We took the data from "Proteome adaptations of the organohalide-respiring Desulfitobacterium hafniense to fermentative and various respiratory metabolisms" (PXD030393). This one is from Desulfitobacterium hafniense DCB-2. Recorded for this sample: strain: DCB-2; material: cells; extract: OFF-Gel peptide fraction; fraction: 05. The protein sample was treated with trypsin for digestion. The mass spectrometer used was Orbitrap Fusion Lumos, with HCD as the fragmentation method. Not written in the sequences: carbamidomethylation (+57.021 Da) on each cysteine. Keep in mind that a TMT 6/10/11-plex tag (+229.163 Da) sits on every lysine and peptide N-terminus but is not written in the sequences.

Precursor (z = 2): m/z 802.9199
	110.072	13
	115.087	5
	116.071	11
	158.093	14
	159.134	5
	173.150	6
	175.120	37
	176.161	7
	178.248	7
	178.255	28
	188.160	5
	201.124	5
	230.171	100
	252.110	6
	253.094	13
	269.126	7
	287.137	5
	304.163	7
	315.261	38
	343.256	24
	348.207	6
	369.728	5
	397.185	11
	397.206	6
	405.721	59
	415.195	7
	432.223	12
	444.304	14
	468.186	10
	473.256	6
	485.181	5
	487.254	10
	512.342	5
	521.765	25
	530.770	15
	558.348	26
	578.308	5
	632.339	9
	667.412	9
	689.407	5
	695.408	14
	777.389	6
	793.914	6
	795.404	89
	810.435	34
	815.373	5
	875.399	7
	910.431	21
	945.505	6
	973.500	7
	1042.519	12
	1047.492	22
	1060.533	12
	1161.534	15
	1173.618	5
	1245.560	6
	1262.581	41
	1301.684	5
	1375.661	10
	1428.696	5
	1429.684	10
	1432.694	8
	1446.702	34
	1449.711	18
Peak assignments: 230.171 -> whole tag | 795.404 -> y(6) | 405.721 -> b(5)^2+ | 1262.581 -> y(10) | 315.261 -> a(1) | 175.120 -> y(1) | 810.435 -> b(5) | 558.348 -> b(3) | 521.765 -> b(7)-H2O^2+ | 343.256 -> b(1) | 1047.492 -> y(8) | 910.431 -> y(7) | 1161.534 -> y(9) | 530.770 -> b(7)^2+ | 158.093 -> y(1)-NH3 | 444.304 -> b(2) | 695.408 -> b(4) | 110.072 -> immonium H | 253.094 -> internal HD | 1060.533 -> b(7) | 432.223 -> y(3) | 1042.519 -> b(7)-H2O | 487.254 -> b(6)^2+ | 468.186 -> internal TNHD | 667.412 -> a(4) | 632.339 -> y(5) | 973.500 -> b(6) | 415.195 -> y(3)-NH3 | 304.163 -> y(2) | 397.206 -> b(5)-NH3^2+ | 793.914 -> p-H2O^2+ | 945.505 -> a(6) | 252.110 -> internal NH | 777.389 -> y(6)-H2O | 1245.560 -> y(10)-NH3 | 1173.618 -> b(8) | 578.308 -> b(8)-H2O^2+ | 1301.684 -> b(9) | 287.137 -> y(2)-NH3 | 201.124 -> internal SI
ID: ITNHDYSIQER, 0.99
Modified residues: only the fixed ones; Mass error: +5.9 ppm; Backbone bonds with an ion: 10 of 10; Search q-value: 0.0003; Species: Desulfitobacterium hafniense; Observed mass: 1603.825 Da; Residues the ladder does not order: none